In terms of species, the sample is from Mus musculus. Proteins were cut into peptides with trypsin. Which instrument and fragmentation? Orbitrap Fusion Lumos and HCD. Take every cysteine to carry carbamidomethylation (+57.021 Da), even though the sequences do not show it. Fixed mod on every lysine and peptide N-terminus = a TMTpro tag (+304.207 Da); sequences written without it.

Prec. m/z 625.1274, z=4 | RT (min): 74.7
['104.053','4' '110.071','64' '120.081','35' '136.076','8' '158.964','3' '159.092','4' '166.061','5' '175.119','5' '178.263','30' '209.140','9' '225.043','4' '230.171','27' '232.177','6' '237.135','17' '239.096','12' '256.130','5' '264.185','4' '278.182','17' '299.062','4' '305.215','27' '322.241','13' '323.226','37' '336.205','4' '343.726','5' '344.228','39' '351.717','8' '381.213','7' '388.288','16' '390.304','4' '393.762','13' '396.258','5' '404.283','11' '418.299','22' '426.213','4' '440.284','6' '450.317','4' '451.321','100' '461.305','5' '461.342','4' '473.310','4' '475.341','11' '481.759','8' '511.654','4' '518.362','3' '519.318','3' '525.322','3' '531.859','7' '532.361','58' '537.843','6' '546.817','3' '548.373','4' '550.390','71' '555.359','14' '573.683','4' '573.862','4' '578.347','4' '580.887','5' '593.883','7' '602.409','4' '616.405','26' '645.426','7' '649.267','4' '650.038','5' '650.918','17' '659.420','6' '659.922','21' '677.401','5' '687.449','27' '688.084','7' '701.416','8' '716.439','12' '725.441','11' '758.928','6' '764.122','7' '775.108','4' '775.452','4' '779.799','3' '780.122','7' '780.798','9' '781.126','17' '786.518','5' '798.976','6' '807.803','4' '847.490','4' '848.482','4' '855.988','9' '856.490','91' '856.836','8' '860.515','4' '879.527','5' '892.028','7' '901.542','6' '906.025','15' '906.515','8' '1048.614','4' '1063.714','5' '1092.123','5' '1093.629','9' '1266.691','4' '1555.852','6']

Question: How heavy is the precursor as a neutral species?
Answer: 2496.480 Da, from (m/z − 1.00728) × 4.

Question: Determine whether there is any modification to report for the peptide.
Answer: No, none.

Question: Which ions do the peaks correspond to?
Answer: 451.321 [y1 +K], 550.390 [y2 +V], 687.449 [y3 +H], 344.228 [y3^2], 786.518 [y4 +V], 393.762 [y4^2], 901.542 [y5 +D], 1048.614 [y6 +F], 1266.691 [y8 +SM], 404.283 [b1 +V], 475.341 [b3^2 +KI], 1063.714 [b4 +N], 532.361 [b4^2], 580.887 [b5^2 +P], 616.405 [b6^2 +A], 659.922 [b7^2 +S], 725.441 [b8^2 +M], 798.976 [b9^2 +F], 856.490 [b10^2 +D], 906.025 [b11^2 +V], 650.038 [b12^3 +H], 650.918 [b7-H2O^2], 716.439 [b8-H2O^2], 847.490 [b10-H2O^2], 209.140 [int(VH-CO)], 237.135 [int(VH)], 256.130 [int(PAS)], 336.205 [int(VHV)], 649.267 [int(PASMFD)], 104.053 [imm(M)], 110.071 [imm(H)], 120.081 [imm(F)], 305.215 [intact tag]

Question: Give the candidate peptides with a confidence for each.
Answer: VKINPASMFDVHVK [0.99]

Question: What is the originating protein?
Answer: Glycogen phosphorylase, brain form (Pygb, Q8CI94), residues 556 to 569.

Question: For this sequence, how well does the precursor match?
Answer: Computed m/z 625.1250, giving +3.9 ppm error.